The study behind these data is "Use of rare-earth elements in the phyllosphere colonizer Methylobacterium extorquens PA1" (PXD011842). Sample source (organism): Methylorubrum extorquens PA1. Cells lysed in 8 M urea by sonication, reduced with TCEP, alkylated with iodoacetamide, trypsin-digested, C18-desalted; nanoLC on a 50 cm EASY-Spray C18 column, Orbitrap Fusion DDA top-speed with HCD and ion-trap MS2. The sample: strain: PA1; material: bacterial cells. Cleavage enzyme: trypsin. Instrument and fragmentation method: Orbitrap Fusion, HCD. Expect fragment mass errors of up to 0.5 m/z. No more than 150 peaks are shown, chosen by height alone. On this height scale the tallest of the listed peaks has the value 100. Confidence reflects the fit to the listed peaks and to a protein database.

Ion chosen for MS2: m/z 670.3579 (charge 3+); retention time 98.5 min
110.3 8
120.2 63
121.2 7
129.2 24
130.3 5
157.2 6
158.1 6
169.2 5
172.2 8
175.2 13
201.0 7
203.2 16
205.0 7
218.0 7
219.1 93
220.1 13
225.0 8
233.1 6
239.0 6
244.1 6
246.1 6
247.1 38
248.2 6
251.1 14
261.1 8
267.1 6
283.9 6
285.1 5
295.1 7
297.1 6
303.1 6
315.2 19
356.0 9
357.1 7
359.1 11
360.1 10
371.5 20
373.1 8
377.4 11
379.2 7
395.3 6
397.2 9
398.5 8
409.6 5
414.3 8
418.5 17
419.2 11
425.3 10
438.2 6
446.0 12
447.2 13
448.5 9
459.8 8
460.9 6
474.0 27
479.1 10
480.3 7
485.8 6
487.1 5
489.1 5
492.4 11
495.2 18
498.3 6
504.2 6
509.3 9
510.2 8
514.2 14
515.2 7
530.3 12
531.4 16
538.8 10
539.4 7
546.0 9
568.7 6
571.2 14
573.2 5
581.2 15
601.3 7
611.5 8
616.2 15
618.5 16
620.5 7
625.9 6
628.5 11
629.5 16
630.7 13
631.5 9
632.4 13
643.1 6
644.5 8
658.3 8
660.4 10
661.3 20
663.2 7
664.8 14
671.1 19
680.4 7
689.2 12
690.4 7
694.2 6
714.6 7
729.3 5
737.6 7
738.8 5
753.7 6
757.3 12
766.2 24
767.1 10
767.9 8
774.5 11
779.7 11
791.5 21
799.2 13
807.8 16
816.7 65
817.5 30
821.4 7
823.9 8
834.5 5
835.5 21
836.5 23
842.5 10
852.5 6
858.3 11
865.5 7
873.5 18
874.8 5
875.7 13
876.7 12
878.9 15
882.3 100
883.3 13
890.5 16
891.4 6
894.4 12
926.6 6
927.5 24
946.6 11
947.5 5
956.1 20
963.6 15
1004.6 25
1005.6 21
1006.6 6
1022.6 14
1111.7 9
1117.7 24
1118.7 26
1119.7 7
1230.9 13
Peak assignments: 175.2 y1 +R | 303.1 y2 +K | 530.3 y4 +NL | 661.3 y5 +M | 774.5 y6 +L | 875.7 y7 +T | 1004.6 y8 +E | 1117.7 y9 +L | 1230.9 y10 +L | 616.2 y10²⁺ | 680.4 y11²⁺ +E | 737.6 y12²⁺ +N | 766.2 y13²⁺ +G | 816.7 y14²⁺ +T | 882.3 y15²⁺ +M | 247.1 b2 +VF | 618.5 b11²⁺ | 157.2 y1-H2O | 632.4 b6-H2O | 219.1 a2 | 120.2 imm(F)
Putative peptide: VFMTGNELLETLMNLKR, probability 99%
Chemical formula: C88H149N23O26S2 | Calculated mass: 2008.0486 Da | Matched intensity: 30% | Bond coverage: 14 of 16 | Measured neutral mass: 2008.052 Da